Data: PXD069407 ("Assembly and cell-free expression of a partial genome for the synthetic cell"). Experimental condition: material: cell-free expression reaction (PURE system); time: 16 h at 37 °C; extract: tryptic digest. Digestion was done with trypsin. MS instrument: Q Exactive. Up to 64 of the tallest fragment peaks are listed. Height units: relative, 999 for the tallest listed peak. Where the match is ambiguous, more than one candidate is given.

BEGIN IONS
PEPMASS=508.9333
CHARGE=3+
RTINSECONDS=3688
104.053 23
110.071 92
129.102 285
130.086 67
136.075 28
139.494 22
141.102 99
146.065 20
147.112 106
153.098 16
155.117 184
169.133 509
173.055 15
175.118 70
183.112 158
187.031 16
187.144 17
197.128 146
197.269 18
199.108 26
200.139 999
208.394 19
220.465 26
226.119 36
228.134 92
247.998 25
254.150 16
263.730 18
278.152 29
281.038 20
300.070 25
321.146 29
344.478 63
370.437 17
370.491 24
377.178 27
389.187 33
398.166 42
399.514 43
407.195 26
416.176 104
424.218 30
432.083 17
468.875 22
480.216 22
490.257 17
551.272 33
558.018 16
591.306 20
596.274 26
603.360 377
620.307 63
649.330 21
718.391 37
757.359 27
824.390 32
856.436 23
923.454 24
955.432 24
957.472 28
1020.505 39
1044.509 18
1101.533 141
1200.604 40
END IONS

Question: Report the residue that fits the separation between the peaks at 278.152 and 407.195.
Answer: Here the gap is 129.043, a match for glutamate (E) with its residue mass of 129.043.

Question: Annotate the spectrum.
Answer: 147.112 y(1)+ +K; 278.152 y(2)+ +M; 407.195 y(3)+ +E; 620.307 y(5)+ +NV; 757.359 y(6)+ +H; 856.436 y(7)+ +V; 957.472 y(8)+ +T; 1044.509 y(9)+ +S; 1101.533 y(10)+ +G; 551.272 y(10)++; 1200.604 y(11)+ +V; 649.330 y(12)++ +P; 228.134 b(2)+ +NI; 129.102 y(1)-H2O+; 130.086 y(1)-NH3+; 389.187 y(3)-H2O+; 200.139 a(2)+; 254.150 int PVG; 480.216 int HNVE; 104.053 immonium M; 110.071 immonium H

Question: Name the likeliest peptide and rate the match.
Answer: NIPVGSTVHNVEMK, confident, 99%

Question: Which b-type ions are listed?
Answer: b2.

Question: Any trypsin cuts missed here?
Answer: None.

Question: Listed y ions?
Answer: y1, y2, y3, y5, y6, y7, y8, y9, y10, y11 and y12.